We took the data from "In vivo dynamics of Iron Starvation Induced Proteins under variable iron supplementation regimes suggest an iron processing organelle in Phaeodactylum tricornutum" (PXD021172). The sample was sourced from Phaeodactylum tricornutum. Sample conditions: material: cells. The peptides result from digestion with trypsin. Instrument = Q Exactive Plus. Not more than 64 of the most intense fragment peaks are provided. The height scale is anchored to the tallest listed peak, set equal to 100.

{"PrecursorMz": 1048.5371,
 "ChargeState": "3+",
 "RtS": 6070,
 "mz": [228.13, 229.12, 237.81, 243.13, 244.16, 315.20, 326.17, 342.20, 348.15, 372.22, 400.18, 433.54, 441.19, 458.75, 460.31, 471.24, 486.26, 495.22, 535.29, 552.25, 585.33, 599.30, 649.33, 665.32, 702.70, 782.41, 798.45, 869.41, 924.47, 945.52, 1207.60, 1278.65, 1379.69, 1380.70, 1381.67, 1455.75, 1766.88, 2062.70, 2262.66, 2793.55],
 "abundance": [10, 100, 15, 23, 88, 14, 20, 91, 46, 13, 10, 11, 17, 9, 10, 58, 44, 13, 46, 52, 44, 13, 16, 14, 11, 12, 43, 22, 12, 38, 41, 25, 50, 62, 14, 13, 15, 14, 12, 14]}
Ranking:
1. DLLEQPDIDGGLIGGASLTADFFNVVNGAPK: 99%
Modifications: none
Elemental formula: C140H219N35O47
Precursor mass error: +2.3 ppm
Share of listed intensity explained: 69%
Bonds covered: 15 of 30
Protein match: Triosephosphate isomerase (PTTT1_LOCUS40567, A0A8J9T2Y1)
Protein positions: 238-268
Measured neutral mass: 3142.589 Da
Stretches of unproven order: D1-L2, P6-I8, D9-I13, G14-T19, D21-F22, N24-V25, P30-K31
Ions assigned:
228.13,int. GGL
229.12,b2
243.13,int. LE
244.16,y2
315.20,y3
326.17,int. PDI
342.20,b3
372.22,y4
441.19,int. PDID
471.24,b4
486.26,y5
585.33,y6
599.30,b5
798.45,y8
924.47,b8
945.52,y9
1207.60,y11
1278.65,y12
1379.69,b13
1380.70,b13 M+1